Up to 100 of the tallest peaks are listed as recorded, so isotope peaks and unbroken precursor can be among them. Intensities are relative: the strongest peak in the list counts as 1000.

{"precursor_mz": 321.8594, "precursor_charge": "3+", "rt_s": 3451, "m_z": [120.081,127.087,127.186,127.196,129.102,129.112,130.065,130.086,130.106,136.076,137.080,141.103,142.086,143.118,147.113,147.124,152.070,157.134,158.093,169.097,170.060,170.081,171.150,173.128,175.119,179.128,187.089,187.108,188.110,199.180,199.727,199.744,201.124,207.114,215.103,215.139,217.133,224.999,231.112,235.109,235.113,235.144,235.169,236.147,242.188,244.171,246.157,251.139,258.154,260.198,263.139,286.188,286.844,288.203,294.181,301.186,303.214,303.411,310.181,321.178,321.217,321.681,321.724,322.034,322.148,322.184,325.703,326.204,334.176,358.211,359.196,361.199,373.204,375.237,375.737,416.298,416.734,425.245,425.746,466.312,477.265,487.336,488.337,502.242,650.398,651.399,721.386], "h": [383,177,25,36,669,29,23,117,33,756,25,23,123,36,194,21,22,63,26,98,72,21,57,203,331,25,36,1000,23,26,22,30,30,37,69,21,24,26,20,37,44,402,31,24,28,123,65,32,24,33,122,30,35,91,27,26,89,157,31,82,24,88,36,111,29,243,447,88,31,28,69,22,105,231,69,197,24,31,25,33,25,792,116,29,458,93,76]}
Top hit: DVVYALKR
Match confidence: 99%
Could also be: nothing close
Modified residues: none; Bond coverage: 6 of 7; Neutral mass: 962.556 Da; Order taken from the database: D1-V2
Marked peaks: 129.112 imm. R, 136.076 imm. Y, 137.080 imm. Y isotope, 158.093 y1-NH3+, 175.119 y1+, 187.108 a2+, 188.110 a2+ isotope, 207.114 internal-YA-CO, 215.103 b2+, 235.109 internal-YA, 235.144 internal-VY-CO, 236.147 internal-VY-CO isotope, 242.188 internal-LK, 244.171 y4++, 263.139 internal-VY, 286.188 y2-NH3+, 303.214 y2+, 325.703 y5++, 326.204 y5++ isotope, 334.176 internal-VYA, 375.237 y6++, 375.737 y6++ isotope, 416.298 y3+, 487.336 y4+, 488.337 y4+ isotope, 650.398 y5+, 651.399 y5+ isotope

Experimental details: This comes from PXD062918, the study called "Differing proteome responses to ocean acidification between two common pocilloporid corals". Sample origin: Stylophora pistillata. The sample: material: whole body tissue; treatment: seawater pCO2 ~480 ppm (control); time: 62 days; medium: seawater at 28 C; method: Q Exactive HF, label-free. The protease here was trypsin. Fragmentation was done with HCD.